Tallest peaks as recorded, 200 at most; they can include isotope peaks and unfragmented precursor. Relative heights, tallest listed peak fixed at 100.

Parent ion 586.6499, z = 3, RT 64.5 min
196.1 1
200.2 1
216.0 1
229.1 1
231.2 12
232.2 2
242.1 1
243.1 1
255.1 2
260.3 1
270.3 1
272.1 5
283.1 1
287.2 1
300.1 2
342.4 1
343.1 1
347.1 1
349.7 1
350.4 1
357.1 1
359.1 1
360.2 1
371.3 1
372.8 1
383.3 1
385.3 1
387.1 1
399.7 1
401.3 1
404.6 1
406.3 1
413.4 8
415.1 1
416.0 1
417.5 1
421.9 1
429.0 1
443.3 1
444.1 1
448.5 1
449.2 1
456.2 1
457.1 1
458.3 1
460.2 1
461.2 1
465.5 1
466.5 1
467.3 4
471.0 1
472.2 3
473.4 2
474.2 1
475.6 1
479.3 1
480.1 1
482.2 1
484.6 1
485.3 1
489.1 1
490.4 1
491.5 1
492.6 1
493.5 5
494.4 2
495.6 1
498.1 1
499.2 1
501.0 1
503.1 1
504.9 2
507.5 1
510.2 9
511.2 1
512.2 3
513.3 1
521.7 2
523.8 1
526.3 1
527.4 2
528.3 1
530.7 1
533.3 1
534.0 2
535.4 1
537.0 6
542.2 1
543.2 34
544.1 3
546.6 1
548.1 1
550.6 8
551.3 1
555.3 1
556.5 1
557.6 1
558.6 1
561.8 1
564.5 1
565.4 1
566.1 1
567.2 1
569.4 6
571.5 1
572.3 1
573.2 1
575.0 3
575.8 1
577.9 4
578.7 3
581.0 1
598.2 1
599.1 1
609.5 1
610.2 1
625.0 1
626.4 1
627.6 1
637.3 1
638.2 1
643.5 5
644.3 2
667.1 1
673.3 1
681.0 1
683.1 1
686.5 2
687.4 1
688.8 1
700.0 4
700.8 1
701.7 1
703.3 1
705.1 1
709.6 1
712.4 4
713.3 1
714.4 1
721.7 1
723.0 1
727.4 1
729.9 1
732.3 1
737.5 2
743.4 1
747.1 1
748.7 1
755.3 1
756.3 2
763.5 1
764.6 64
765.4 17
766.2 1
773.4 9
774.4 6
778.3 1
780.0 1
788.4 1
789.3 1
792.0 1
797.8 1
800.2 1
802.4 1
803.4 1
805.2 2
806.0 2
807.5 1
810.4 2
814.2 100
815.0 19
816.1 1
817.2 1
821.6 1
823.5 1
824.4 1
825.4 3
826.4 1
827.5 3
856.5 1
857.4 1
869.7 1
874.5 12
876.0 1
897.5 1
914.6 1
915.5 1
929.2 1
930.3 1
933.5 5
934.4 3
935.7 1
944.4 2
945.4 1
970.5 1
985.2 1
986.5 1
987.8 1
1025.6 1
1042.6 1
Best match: RLVGGDNLC(cam)SGRLEVL
Probability correct: 0.99
Calculated mass: 1756.9254 Da
Precursor mass error: +1.4 ppm
Backbone bonds with an ion: 7 of 15
Source protein: CD5 antigen-like (CD5L, O43866)
Species: Homo sapiens
Neutral mass: 1756.928 Da
Peak assignments: 231.2 is y2 +VL, 773.4 is y7, 933.5 is y8 +C(cam), 712.4 is b7, 825.4 is b8 +L, 413.4 is b8^2, 493.5 is b9^2 +C(cam), 643.5 is b12^2 +SGR, 700.0 is b13^2 +L, 764.6 is b14^2 +E, 510.2 is b14^3, 814.2 is b15^2 +V, 543.2 is b15^3, 713.3 is b7 M+1, 774.4 is y7 M+1, 826.4 is b8 M+1, 934.4 is y8 M+1

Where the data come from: The sample derives from Homo sapiens. Recorded for this sample: method: Orbitrap Fusion Lumos, chymotrypsin digest, CID. Protease for the digest: chymotrypsin. Fragmented by CID. Low-resolution MS/MS; allow 0.5 m/z on fragment masses.